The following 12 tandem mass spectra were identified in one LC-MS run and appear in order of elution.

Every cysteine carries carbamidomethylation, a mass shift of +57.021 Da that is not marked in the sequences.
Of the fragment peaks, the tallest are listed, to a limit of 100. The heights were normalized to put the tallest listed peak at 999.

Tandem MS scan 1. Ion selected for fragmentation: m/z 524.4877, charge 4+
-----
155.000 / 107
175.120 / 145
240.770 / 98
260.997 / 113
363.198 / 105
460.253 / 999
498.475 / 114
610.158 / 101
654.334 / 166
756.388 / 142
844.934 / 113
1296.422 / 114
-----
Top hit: HRHPLDHDCSGEGHPTSR - 90%
Molecular formula: C84H127N33O29S; Error: +0.9 ppm; Cleavages seen: 5 of 17; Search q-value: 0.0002; Protein's organism: Homo sapiens; Stretches of unproven order: H1-D6, H7-E12, G13-H14, T16-S17
Identified fragments: {"y1": 175.120, "y3": 363.198, "y4": 460.253, "y6": 654.334, "b6": 756.388}

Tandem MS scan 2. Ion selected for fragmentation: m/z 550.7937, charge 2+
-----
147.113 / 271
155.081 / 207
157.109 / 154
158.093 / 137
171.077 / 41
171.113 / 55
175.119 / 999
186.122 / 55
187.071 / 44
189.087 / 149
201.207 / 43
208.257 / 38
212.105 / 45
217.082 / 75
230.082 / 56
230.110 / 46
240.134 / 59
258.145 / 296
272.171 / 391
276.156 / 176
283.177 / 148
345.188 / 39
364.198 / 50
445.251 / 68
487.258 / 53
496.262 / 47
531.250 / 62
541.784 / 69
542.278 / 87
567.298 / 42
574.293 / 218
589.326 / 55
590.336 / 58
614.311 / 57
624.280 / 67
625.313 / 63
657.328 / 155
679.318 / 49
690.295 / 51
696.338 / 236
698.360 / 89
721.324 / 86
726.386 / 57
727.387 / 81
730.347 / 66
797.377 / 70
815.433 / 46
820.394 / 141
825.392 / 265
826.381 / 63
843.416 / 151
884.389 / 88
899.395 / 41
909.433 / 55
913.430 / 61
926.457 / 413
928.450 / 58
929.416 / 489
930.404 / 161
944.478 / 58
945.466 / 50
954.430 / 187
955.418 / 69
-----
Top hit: RTASAPNLDR - 85%
Molecular formula: C44H77N17O16; Error: -0.5 ppm; Cleavages seen: 5 of 9; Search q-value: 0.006; Protein's organism: Homo sapiens; Stretches of unproven order: A3-A5, P6-N7, L8-D9
Identified fragments: {"y1-18": 157.109, "y1-17": 158.093, "y1": 175.119, "internal ASA": 230.110, "b5": 487.258, "p-18^2+": 541.784, "p-17^2+": 542.278, "b6-17": 567.298, "b7": 698.360, "y8": 843.416, "b9-17": 909.433, "b9": 926.457, "y9": 944.478}

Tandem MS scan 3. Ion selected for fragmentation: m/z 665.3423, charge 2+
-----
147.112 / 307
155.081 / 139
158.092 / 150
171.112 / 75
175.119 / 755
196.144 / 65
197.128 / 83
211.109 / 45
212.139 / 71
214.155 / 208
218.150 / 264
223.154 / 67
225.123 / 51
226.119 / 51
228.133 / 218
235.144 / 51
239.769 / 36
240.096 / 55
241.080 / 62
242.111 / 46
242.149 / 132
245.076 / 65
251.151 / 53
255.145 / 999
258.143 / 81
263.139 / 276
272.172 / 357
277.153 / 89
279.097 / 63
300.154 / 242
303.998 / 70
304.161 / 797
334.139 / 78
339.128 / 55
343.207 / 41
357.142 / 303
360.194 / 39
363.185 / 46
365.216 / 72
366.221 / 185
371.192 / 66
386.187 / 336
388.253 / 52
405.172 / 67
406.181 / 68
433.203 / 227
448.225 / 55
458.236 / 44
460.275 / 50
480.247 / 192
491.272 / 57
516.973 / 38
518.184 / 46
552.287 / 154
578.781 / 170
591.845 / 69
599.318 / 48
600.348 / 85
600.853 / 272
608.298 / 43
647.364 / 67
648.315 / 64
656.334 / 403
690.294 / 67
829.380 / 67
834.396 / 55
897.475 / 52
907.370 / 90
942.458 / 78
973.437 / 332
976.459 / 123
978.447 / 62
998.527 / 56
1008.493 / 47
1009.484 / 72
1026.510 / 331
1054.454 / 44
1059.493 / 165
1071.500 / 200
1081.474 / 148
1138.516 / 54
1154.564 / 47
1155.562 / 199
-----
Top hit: QLELRQEEER - 99%
Molecular formula: C54H92N18O21; Error: +1.2 ppm; Cleavages seen: 5 of 9; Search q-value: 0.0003; Protein's organism: Homo sapiens; Stretches of unproven order: Q1-L2, L4-E7
Identified fragments: {"y1-17": 158.092, "y1": 175.119, "a2": 214.155, "b2-17": 225.123, "b2": 242.149, "y2": 304.161, "b3": 371.192, "y3": 433.203, "y7^2+": 480.247, "p-18^2+": 656.334, "y6-17": 829.380, "b7": 897.475, "y7-17": 942.458, "a8": 998.527, "b8-17": 1009.484, "b8": 1026.510, "y8-17": 1071.500, "b9": 1155.562}

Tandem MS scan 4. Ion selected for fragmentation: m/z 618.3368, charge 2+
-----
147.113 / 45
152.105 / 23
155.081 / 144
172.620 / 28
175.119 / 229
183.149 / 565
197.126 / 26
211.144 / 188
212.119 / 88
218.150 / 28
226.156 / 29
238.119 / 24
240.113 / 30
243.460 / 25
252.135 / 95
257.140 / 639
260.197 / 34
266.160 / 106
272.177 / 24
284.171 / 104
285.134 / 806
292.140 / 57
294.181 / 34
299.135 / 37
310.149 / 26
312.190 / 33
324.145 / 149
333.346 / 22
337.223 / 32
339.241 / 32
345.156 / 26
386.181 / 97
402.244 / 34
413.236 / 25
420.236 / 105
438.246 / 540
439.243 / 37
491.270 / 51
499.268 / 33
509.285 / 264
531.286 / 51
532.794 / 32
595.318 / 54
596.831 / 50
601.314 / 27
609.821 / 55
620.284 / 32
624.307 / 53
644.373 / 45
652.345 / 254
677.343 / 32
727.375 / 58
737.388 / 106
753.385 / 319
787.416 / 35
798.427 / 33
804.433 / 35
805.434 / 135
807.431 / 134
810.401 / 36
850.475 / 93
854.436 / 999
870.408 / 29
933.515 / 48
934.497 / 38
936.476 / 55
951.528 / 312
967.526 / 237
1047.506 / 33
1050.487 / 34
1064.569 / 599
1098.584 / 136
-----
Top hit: HFTILDAPGHK - 90%
Molecular formula: C57H86N16O15; Error: +10.7 ppm; Cleavages seen: 9 of 10; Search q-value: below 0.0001; Stretches of unproven order: P8-G9
Identified fragments: {"y1": 147.113, "a2": 257.140, "y2-18": 266.160, "y2": 284.171, "b2": 285.134, "internal PGH": 292.140, "b3": 386.181, "internal ILDA": 413.236, "y4-18": 420.236, "y4": 438.246, "b4": 499.268, "y5": 509.285, "p-17^2+": 609.821, "y6": 624.307, "b6": 727.375, "y7": 737.388, "b7": 798.427, "y8": 850.475, "y9-18": 933.515, "y9-17": 934.497, "y9": 951.528, "y10": 1098.584}

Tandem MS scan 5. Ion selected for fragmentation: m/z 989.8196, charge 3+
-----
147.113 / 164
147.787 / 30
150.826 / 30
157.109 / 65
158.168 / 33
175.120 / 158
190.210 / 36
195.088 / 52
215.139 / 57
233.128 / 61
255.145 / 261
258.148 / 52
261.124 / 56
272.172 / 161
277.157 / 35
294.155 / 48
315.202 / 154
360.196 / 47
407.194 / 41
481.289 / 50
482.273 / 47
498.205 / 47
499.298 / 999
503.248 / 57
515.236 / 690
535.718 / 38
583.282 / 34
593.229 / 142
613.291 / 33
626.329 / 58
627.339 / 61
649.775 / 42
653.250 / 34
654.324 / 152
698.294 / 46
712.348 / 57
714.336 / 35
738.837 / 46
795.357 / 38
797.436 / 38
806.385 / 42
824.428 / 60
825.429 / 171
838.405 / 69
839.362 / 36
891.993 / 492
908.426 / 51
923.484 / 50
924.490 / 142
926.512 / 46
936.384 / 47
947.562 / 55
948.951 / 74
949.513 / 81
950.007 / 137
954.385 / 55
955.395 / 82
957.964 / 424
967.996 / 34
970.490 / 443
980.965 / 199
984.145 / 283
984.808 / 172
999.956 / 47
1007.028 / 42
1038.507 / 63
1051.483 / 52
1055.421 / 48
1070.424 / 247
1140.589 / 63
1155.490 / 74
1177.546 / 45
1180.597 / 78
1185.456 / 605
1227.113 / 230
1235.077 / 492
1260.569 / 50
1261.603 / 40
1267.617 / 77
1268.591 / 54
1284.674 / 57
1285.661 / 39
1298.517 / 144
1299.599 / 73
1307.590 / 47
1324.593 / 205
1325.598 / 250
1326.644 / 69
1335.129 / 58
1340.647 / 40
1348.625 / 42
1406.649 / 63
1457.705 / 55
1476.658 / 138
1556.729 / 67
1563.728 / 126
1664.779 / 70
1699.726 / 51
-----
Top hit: RGWDSSHEDDLPVYLARPGTTDQVPR - 90%
Molecular formula: C128H195N39O43; Error: +3.3 ppm; Cleavages seen: 11 of 25; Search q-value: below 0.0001; Protein's organism: Homo sapiens; Stretches of unproven order: R1-D4, S5-E8, V13-R17, P18-T21, Q23-V24
Identified fragments: {"y1-18": 157.109, "y1": 175.120, "y2-17": 255.145, "y2": 272.172, "internal YL": 277.157, "y4-18": 481.289, "y4-17": 482.273, "b4-17": 498.205, "y4": 499.298, "b4": 515.236, "b9^2+": 535.718, "b10^2+": 593.229, "b11^2+": 649.775, "b12^2+": 698.294, "b13-18^2+": 738.837, "y16^2+": 891.993, "y17^2+": 949.513, "y17^2+ isotope": 950.007, "b8": 955.395, "y9": 970.490, "p-17^3+": 984.145, "y18^2+": 1007.028, "b9": 1070.424, "b21^2+": 1177.546, "y11-17": 1180.597, "b10": 1185.456, "y22^2+": 1227.113, "b22^2+": 1235.077, "b11": 1298.517, "b24^2+": 1348.625, "b13-18": 1476.658}

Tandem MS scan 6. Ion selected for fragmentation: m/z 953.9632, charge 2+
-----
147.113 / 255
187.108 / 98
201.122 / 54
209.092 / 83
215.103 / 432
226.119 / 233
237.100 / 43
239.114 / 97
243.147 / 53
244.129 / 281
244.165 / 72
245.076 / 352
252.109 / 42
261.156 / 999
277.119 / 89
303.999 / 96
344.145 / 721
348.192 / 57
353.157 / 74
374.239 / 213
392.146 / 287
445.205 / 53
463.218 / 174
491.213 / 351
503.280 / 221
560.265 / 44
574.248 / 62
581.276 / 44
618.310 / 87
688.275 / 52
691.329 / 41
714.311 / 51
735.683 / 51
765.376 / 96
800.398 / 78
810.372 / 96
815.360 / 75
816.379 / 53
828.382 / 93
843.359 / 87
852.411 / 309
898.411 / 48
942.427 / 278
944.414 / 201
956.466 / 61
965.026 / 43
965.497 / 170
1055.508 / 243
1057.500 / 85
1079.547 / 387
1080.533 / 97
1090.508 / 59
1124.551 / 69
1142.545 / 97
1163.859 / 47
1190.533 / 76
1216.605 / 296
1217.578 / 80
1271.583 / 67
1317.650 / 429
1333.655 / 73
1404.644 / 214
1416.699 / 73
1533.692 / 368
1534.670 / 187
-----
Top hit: VDEFVTHNLSFDEINK - 99%
Molecular formula: C85H127N21O29; Error: +0.5 ppm; Cleavages seen: 14 of 15; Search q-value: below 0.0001; Protein's organism: Homo sapiens; Stretches of unproven order: V1-D2
Identified fragments: {"y1": 147.113, "a2": 187.108, "internal VT": 201.122, "b2": 215.103, "internal TH": 239.114, "y2-18": 243.147, "y2-17": 244.129, "internal DE": 245.076, "internal HN": 252.109, "y2": 261.156, "internal EF": 277.119, "b3": 344.145, "internal FVT": 348.192, "internal THN": 353.157, "y3": 374.239, "internal DEF": 392.146, "a4": 463.218, "b4": 491.213, "y4": 503.280, "y5": 618.310, "b6": 691.329, "y6": 765.376, "a7": 800.398, "b7-18": 810.372, "b14-17^2+": 815.360, "b7": 828.382, "y7": 852.411, "b8": 942.427, "y8": 965.497, "b9": 1055.508, "y9": 1079.547, "b10-18": 1124.551, "b10": 1142.545, "y10": 1216.605, "b11-18": 1271.583, "y11": 1317.650, "b12": 1404.644, "y12": 1416.699, "b13": 1533.692}

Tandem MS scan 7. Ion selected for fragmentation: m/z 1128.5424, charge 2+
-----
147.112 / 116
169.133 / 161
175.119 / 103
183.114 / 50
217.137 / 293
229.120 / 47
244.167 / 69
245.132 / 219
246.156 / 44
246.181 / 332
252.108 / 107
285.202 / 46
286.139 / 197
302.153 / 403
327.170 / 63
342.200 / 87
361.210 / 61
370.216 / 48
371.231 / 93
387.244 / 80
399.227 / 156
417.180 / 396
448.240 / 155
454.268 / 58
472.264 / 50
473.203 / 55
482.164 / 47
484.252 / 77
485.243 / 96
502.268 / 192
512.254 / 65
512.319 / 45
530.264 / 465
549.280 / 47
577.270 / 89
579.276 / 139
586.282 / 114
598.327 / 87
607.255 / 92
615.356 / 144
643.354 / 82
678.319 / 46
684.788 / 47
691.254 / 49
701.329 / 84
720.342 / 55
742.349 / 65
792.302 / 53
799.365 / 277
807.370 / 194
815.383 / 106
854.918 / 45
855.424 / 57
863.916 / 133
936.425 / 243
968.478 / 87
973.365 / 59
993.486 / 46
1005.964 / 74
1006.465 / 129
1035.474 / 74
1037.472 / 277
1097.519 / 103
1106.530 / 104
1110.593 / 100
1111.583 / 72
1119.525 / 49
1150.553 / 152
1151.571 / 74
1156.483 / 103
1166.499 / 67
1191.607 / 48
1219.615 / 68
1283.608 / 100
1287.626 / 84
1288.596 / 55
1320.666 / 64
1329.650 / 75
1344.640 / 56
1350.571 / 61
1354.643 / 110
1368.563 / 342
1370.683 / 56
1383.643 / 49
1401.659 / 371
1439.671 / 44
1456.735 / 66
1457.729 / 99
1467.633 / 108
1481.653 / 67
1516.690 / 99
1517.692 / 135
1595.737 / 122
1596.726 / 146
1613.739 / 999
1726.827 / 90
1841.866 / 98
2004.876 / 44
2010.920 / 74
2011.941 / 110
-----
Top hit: IMGLDLPDGGHLTHGYMSDVK - 99%
Molecular formula: C98H154N26O31S2; Error: -0.5 ppm; Cleavages seen: 19 of 20; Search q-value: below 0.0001; Protein's organism: Homo sapiens; Stretches of unproven order: I1-M2
Identified fragments: {"y1": 147.112, "a2": 217.137, "internal LD": 229.120, "b2": 245.132, "y2": 246.181, "internal GGH": 252.108, "internal GLD": 286.139, "b3": 302.153, "internal LDL": 342.200, "y3": 361.210, "internal GLDL": 399.227, "internal MGLD": 417.180, "y4": 448.240, "a5": 502.268, "b5-18": 512.254, "b5": 530.264, "internal PDGGHL": 577.270, "y5": 579.276, "a6": 615.356, "b6": 643.354, "y13^2+": 701.329, "y6": 742.349, "y7": 799.365, "y15^2+": 807.370, "y16-18^2+": 854.918, "b8": 855.424, "y16^2+": 863.916, "y8": 936.425, "b19^2+": 1005.964, "y19^2+": 1006.465, "y9": 1037.472, "b11": 1106.530, "p-18^2+": 1119.525, "y10": 1150.553, "b12": 1219.615, "y11": 1287.626, "b13": 1320.666, "y12": 1344.640, "y13-18": 1383.643, "y13": 1401.659, "b14": 1457.729, "y14": 1516.690, "y14 isotope": 1517.692, "y15-18": 1595.737, "y15-17": 1596.726, "y15": 1613.739, "y16": 1726.827, "y17": 1841.866, "b19": 2010.920, "y19": 2011.941}

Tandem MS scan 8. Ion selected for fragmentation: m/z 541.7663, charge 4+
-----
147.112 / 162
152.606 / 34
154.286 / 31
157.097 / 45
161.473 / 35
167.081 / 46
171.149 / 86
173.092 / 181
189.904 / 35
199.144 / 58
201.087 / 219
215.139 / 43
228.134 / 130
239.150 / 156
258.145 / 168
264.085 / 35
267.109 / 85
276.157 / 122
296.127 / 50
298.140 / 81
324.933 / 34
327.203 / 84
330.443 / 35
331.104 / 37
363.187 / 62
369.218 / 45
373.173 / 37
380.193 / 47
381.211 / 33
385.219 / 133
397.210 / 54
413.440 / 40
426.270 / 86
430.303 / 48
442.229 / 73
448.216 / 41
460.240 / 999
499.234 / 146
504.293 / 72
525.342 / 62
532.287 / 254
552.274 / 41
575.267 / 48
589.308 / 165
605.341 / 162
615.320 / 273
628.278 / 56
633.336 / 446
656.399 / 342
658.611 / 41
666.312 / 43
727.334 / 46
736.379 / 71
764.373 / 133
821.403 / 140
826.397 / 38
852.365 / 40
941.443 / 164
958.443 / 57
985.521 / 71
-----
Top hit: VREFTMAEIEHFVDPSEK - 99%
Molecular formula: C96H146N24O31S; Error: +2.5 ppm; Cleavages seen: 10 of 17; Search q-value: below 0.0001; Protein's organism: Homo sapiens; Stretches of unproven order: V1-E3, A7-H11, F12-V13
Identified fragments: {"y1": 147.112, "y3-18^2+": 173.092, "internal AE": 201.087, "b2-17": 239.150, "y2-18": 258.145, "internal EH": 267.109, "y2": 276.157, "y3": 363.187, "internal IEH": 380.193, "b3": 385.219, "y4-18": 442.229, "y4": 460.240, "a4": 504.293, "b4": 532.287, "y5": 575.267, "a5": 605.341, "b5-18": 615.320, "b5": 633.336, "a6": 736.379, "b6": 764.373, "y7": 821.403, "y8-17": 941.443}

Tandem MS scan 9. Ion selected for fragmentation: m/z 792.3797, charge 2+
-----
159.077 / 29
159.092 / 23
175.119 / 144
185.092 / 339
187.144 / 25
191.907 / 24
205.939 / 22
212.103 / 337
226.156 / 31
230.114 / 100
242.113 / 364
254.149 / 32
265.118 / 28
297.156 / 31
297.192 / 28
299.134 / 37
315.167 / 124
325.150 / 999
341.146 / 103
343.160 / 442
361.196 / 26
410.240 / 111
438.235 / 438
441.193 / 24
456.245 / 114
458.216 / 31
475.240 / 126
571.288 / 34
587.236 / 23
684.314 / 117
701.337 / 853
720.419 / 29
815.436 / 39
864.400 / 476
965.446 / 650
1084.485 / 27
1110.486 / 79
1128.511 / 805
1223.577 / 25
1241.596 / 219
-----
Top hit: (+42.01)-AAGTLYTYPENWR - 99%
Molecular formula: C73H102N18O22; Error: +2.0 ppm; Cleavages seen: 10 of 12; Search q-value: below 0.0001; Protein's organism: Homo sapiens; Stretches of unproven order: A1-A2, P9-E10
Identified fragments: {"internal GT": 159.077, "imm. W": 159.092, "y1": 175.119, "b2": 185.092, "internal AGT-18": 212.103, "internal AGT": 230.114, "b3": 242.113, "internal YT": 265.118, "a4": 315.167, "b4-18": 325.150, "internal PEN": 341.146, "b4": 343.160, "y2": 361.196, "b5-18": 438.235, "b5": 456.245, "y3-17": 458.216, "y3": 475.240, "y5-17": 684.314, "y5": 701.337, "y6": 864.400, "y7": 965.446, "y8": 1128.511, "y9": 1241.596}

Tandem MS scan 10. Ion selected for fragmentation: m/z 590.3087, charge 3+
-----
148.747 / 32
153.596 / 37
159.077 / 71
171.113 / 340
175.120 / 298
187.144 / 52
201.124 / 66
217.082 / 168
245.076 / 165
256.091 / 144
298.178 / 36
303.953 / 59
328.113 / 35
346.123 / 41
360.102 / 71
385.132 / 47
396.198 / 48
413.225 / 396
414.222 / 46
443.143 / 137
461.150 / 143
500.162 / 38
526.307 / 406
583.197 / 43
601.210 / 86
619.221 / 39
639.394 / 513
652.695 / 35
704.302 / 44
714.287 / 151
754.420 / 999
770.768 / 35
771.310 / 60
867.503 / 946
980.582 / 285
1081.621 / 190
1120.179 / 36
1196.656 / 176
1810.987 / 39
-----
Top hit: GLGTDEDTIIDIITHR - 99%
Molecular formula: C75H125N21O28; Error: +2.2 ppm; Cleavages seen: 10 of 15; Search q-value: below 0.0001; Protein's organism: Homo sapiens; Stretches of unproven order: G1-L2, G3-E6, T14-H15
Identified fragments: {"internal GT": 159.077, "b2": 171.113, "y1": 175.120, "internal TD": 217.082, "internal DE": 245.076, "internal TDE-18": 328.113, "internal TDE": 346.123, "internal DED": 360.102, "y3-17": 396.198, "y3": 413.225, "internal TDED": 461.150, "y4": 526.307, "y5": 639.394, "y6": 754.420, "b8-18": 771.310, "y7": 867.503, "y8": 980.582, "y9": 1081.621, "y10": 1196.656}

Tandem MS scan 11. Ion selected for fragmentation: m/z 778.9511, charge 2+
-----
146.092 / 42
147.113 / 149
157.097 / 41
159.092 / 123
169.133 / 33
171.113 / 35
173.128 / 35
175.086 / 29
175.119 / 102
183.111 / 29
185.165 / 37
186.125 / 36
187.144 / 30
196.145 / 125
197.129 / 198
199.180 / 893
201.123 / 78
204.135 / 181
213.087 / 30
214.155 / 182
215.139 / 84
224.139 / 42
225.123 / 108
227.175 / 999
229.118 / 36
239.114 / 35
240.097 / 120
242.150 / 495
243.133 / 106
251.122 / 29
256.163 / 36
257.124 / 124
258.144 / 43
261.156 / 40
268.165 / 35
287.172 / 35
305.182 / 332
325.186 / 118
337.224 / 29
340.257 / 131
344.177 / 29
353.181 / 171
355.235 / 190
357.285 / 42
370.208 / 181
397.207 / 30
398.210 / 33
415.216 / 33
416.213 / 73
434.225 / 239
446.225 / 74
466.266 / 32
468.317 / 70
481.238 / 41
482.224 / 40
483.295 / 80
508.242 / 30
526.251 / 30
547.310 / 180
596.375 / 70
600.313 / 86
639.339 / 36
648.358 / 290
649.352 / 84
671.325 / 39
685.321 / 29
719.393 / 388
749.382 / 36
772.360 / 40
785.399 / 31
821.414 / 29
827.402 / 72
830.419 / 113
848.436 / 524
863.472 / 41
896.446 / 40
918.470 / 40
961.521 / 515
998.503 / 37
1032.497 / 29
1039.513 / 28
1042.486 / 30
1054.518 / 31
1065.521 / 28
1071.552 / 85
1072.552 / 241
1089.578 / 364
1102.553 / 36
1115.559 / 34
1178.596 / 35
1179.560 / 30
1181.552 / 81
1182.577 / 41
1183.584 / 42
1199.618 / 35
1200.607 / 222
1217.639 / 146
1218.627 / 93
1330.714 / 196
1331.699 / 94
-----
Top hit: LLLQQLEATLETGK - 99%
Molecular formula: C69H121N17O23; Error: +3.5 ppm; Cleavages seen: 12 of 13; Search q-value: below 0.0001; Protein's organism: Homo sapiens; Stretches of unproven order: none
Identified fragments: {"y1": 147.113, "y2-18": 186.125, "internal TL-28": 187.144, "internal TL-18": 197.129, "a2": 199.180, "y2": 204.135, "internal LQ-28": 214.155, "internal TL": 215.139, "internal LE-18": 225.123, "b2": 227.175, "internal LQ": 242.150, "internal LE": 243.133, "internal QQ": 257.124, "y3-18": 287.172, "y3": 305.182, "b3": 340.257, "internal LLQ": 355.235, "internal LQQ": 370.208, "internal LEAT": 415.216, "y4-18": 416.213, "y4": 434.225, "b4": 468.317, "internal LLQQ": 483.295, "y5": 547.310, "b5": 596.375, "y11-18^2+": 600.313, "y6": 648.358, "y7": 719.393, "y8-18": 830.419, "y8": 848.436, "y9": 961.521, "y10-17": 1072.552, "y10": 1089.578, "y11-18": 1199.618, "y11-17": 1200.607, "y11": 1217.639, "y12": 1330.714}

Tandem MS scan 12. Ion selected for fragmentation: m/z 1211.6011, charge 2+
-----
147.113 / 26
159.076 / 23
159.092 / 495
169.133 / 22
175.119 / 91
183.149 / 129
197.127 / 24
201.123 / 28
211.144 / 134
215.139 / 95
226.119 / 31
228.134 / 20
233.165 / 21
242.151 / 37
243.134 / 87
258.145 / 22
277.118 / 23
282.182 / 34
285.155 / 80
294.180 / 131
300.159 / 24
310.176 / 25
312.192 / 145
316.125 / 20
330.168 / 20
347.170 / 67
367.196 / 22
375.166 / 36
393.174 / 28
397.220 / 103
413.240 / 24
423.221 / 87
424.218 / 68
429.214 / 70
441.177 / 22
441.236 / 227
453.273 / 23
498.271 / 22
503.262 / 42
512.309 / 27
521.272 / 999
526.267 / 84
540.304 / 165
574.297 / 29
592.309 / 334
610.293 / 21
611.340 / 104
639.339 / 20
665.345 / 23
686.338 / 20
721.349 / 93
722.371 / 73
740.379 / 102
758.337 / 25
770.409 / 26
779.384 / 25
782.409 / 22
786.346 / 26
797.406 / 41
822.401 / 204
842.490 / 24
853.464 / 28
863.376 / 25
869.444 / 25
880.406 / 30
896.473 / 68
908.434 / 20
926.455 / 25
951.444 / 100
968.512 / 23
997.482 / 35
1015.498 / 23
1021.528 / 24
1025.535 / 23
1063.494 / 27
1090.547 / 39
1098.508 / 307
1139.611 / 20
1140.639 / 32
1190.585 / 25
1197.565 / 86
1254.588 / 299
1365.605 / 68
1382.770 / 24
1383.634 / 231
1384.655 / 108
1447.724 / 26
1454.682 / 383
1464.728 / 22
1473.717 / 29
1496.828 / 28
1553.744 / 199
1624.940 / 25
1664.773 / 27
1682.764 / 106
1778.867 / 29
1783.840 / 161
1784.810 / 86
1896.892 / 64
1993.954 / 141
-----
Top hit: LEWPLTEVAEGVFETEAPGGYK - 99%
Molecular formula: C112H164N24O36; Error: +5.6 ppm; Cleavages seen: 20 of 21; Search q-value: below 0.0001; Protein's organism: Homo sapiens; Stretches of unproven order: L1-E2
Identified fragments: {"y1": 147.113, "imm. W": 159.092, "internal PL-28": 183.149, "internal PL": 211.144, "a2": 215.139, "internal APG": 226.119, "b2": 243.134, "internal FE": 277.118, "internal PLT-18": 294.180, "y2": 310.176, "internal PLT": 312.192, "internal TEV": 330.168, "y3": 367.196, "internal PGGY": 375.166, "internal WPL": 397.220, "y4": 424.218, "b3": 429.214, "internal PLTE": 441.236, "a4": 498.271, "y5": 521.272, "b4": 526.267, "internal PLTEV": 540.304, "y6": 592.309, "internal PLTEVA": 611.340, "b5": 639.339, "y7": 721.349, "y8": 822.401, "b7": 869.444, "y9": 951.444, "b8": 968.512, "y19^2+": 997.482, "b9-18": 1021.528, "y20^2+": 1090.547, "y10": 1098.508, "y11": 1197.565, "y12": 1254.588, "y13": 1383.634, "y14": 1454.682, "y15": 1553.744, "y16-18": 1664.773, "y16": 1682.764, "y17": 1783.840, "y18": 1896.892, "y19": 1993.954}

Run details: The material is from Homo sapiens. The study asks how loss of the E3 ubiquitin ligase TRAF7, mutated in meningioma, rewires the proteome of primary meningeal cells. These shotgun proteome runs likely compare TRAF7 knockdown (shTRAF7) with GFP control knockdown (shGFP), in triplicate. Tryptic digests of meningeal cells; about 3 µg peptides on an Ultimate 3000 RSLCnano with in-house C18 column and 140 min gradient, coupled to a Q Exactive HF; data-dependent top-16 acquisition, positive mode, HCD. Sample conditions: material: primary meningeal cells; extract: tryptic digest, total proteome. The digest was prepared with trypsin. Spectra from Q Exactive HF.